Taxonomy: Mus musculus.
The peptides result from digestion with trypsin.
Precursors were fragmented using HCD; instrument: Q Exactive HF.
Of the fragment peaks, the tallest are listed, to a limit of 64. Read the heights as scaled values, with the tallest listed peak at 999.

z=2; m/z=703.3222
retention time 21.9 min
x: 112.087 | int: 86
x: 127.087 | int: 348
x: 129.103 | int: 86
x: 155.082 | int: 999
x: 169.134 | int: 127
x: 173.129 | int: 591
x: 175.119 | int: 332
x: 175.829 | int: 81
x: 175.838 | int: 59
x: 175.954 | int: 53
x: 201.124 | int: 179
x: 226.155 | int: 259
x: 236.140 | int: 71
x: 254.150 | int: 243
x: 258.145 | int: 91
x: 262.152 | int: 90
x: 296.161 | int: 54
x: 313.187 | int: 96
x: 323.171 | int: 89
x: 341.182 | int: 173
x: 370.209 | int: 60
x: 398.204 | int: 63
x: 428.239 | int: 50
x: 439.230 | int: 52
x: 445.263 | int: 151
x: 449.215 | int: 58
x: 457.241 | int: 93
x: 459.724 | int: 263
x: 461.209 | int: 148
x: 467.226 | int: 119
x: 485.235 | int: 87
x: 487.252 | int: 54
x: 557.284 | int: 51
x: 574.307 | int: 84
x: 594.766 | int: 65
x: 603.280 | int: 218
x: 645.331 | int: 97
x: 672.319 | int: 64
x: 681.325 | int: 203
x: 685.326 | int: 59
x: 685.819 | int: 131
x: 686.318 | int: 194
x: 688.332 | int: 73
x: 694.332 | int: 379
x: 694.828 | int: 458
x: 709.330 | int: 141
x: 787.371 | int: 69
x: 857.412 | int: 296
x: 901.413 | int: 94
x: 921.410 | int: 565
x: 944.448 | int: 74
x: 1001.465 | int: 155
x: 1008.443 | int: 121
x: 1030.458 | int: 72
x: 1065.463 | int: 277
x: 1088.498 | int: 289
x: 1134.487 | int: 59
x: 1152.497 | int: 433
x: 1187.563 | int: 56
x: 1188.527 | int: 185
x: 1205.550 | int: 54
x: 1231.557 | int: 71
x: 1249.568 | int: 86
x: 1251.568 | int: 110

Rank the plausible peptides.
1) GPVSGSPDSM(+15.99)NVSR (99%)

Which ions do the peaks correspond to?
155.082 = b2; 921.410 = y8; 1152.497 = y11; 127.087 = a2; 175.119 = y1; 857.412 = y8-CH4SO; 1088.498 = y11-CH4SO; 1065.463 = y10; 226.155 = a3; 254.150 = b3; 341.182 = b4; 1001.465 = y10-CH4SO; 461.209 = y8++; 709.330 = y6; 1008.443 = y9; 467.226 = b6-H2O; 1251.568 = y12; 645.331 = y6-CH4SO; 313.187 = a4; 457.241 = a6; 262.152 = y2; 323.171 = b4-H2O; 485.235 = b6; 112.087 = immonium R-NH3; 944.448 = y9-CH4SO; 236.140 = b3-H2O; 398.204 = b5; 370.209 = a5; 1134.487 = y11-H2O; 1187.563 = y12-CH4SO

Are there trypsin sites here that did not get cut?
Zero missed sites.

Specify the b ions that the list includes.
b2, b3, b4, b5 and b6.